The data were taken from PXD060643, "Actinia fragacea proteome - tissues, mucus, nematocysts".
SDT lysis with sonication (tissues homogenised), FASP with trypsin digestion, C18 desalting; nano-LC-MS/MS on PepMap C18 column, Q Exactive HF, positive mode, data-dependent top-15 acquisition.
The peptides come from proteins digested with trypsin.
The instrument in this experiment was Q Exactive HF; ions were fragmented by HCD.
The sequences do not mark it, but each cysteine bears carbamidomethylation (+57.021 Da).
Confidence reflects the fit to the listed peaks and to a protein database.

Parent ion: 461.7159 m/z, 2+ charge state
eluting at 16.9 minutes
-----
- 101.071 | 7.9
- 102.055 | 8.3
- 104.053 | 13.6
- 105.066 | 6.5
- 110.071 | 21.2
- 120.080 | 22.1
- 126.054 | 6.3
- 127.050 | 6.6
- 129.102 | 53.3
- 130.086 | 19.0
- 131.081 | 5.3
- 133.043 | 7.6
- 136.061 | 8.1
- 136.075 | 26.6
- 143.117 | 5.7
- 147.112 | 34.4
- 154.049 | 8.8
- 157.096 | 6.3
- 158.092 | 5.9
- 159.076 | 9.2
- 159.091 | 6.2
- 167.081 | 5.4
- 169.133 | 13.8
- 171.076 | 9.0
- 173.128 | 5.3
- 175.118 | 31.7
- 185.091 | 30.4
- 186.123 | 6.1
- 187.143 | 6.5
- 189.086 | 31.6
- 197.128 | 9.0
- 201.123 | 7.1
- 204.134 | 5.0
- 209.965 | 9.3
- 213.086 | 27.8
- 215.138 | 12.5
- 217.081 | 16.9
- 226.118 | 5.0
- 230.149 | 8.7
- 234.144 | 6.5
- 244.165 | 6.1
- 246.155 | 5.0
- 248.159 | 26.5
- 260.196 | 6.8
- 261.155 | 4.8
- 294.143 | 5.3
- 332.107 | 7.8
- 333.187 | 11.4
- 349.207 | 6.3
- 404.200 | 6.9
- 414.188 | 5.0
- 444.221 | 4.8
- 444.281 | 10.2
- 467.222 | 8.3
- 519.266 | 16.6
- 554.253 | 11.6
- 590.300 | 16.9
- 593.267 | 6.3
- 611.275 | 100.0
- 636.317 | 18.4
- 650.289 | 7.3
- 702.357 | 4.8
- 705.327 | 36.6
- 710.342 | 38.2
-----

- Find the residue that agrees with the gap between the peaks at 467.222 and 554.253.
  Peak-to-peak difference 87.031; matches serine (S), residue mass 87.032.

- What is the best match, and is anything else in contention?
  DPVGSYER
Confidence: 99%

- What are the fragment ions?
  imm(E) at 102.06; imm(Y) at 136.08; y1-NH3+ at 158.09; y1+ at 175.12; a2+ at 185.09; b2+ at 213.09; b3-H2O+ at 294.14; y7++ at 404.20; y3+ at 467.22; y4+ at 554.25; y5-H2O+ at 593.27; y5+ at 611.28; y6+ at 710.34

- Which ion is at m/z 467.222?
  m/z 467.222 is identified as y3+, representing the last 3 residues (YER), charge 1+.